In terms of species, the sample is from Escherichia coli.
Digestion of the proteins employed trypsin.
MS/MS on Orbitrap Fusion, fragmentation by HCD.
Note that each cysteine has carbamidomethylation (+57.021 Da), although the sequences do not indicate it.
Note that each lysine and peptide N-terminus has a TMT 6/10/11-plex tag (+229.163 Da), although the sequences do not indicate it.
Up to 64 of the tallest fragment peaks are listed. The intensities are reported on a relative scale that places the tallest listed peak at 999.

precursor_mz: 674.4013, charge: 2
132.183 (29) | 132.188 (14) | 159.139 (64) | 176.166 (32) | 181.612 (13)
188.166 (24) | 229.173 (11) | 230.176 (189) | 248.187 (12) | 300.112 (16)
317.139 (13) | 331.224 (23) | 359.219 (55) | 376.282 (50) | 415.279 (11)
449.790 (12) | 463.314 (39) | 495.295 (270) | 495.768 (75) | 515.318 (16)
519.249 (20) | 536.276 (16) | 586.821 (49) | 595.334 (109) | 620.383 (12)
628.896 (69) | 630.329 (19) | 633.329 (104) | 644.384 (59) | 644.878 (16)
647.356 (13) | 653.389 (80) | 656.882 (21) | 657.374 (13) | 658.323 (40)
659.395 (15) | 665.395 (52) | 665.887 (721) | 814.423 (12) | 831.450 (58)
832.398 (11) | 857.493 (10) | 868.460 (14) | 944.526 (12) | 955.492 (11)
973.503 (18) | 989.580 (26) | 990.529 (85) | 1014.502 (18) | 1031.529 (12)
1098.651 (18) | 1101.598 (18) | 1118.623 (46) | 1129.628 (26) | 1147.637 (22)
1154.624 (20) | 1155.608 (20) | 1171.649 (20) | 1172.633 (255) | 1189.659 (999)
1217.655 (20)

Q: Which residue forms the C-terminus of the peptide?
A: It is lysine (K).

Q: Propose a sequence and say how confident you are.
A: ECRPLSK, probability 0.85 / another sequence or form, probability 0.15

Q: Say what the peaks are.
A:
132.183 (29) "n/a" | 132.188 (14) "n/a" | 159.139 (64) "n/a" | 176.166 (32) "n/a" | 181.612 (13) "n/a"
188.166 (24) "n/a" | 229.173 (11) "n/a" | 230.176 (189) "n/a" | 248.187 (12) "n/a" | 300.112 (16) "n/a"
317.139 (13) "n/a" | 331.224 (23) "a1" | 359.219 (55) "b1" | 376.282 (50) "y1" | 415.279 (11) "y5²⁺"
449.790 (12) "n/a" | 463.314 (39) "y2" | 495.295 (270) "y6²⁺" | 495.768 (75) "n/a" | 515.318 (16) "n/a"
519.249 (20) "b2" | 536.276 (16) "n/a" | 586.821 (49) "n/a" | 595.334 (109) "n/a" | 620.383 (12) "n/a"
628.896 (69) "n/a" | 630.329 (19) "n/a" | 633.329 (104) "n/a" | 644.384 (59) "n/a" | 644.878 (16) "n/a"
647.356 (13) "a3" | 653.389 (80) "n/a" | 656.882 (21) "n/a" | 657.374 (13) "n/a" | 658.323 (40) "b3-NH3"
659.395 (15) "n/a" | 665.395 (52) "parent-H2O²⁺" | 665.887 (721) "parent-NH3²⁺" | 814.423 (12) "n/a" | 831.450 (58) "n/a"
832.398 (11) "n/a" | 857.493 (10) "n/a" | 868.460 (14) "b5-NH3" | 944.526 (12) "n/a" | 955.492 (11) "b6-NH3"
973.503 (18) "n/a" | 989.580 (26) "y6" | 990.529 (85) "n/a" | 1014.502 (18) "n/a" | 1031.529 (12) "n/a"
1098.651 (18) "n/a" | 1101.598 (18) "n/a" | 1118.623 (46) "n/a" | 1129.628 (26) "n/a" | 1147.637 (22) "n/a"
1154.624 (20) "n/a" | 1155.608 (20) "n/a" | 1171.649 (20) "n/a" | 1172.633 (255) "n/a" | 1189.659 (999) "n/a"
1217.655 (20) "n/a"

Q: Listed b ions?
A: b1 and b2.

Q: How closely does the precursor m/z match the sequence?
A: Referenced to the computed m/z of 674.3946, the error is +10.0 ppm.

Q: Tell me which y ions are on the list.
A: y1, y2, y5 and y6.

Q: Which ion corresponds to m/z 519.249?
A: The ion observed at m/z 519.249 is b2. It represents the first 2 residues (EC), charge 1+.